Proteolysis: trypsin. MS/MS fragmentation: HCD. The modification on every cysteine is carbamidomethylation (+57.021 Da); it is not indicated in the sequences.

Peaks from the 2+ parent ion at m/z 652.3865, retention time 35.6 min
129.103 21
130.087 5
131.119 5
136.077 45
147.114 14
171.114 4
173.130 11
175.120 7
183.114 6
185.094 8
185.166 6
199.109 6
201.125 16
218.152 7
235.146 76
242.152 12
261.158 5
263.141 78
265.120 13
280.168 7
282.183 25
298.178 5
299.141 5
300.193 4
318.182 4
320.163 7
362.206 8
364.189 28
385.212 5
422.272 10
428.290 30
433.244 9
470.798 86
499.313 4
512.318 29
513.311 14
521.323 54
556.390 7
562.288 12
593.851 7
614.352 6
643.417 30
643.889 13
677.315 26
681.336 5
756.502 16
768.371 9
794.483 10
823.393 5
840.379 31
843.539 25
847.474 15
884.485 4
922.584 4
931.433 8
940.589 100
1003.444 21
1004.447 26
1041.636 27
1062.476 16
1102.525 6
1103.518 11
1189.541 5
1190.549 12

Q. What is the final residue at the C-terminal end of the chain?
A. Lysine, written K.

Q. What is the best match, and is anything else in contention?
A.
* VYTPSISKPLAK (prob. 99%)

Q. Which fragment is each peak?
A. 129.103: y1-H2O | 130.087: y1-NH3 | 136.077: immonium Y | 147.114: y1 | 171.114: int(TP-CO) | 185.094: int(PS) | 199.109: int(TP) | 201.125: y2-NH3 | 218.152: y2 | 235.146: a2 | 263.141: b2 | 265.120: int(YT) | 280.168: int(PSI-H2O) | 282.183: int(PLA) | 298.178: int(PSI) | 364.189: b3 | 385.212: int(PSIS) | 422.272: y8^2 | 428.290: y4 | 470.798: y9^2 | 512.318: y10-H2O^2 | 521.323: y10^2 | 556.390: y5 | 593.851: y11-H2O^2 | 643.417: y6 | 756.502: y7 | 843.539: y8 | 922.584: y9-H2O | 940.589: y9 | 1041.636: y10

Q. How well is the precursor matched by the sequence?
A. Calculated m/z: 652.3846; error: +2.8 ppm.

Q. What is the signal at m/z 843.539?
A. The signal at m/z 843.539 is annotated y8: the last 8 residues (SISKPLAK), charge 1+.

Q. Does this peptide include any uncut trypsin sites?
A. None were missed.

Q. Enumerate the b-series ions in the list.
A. b2 and b3.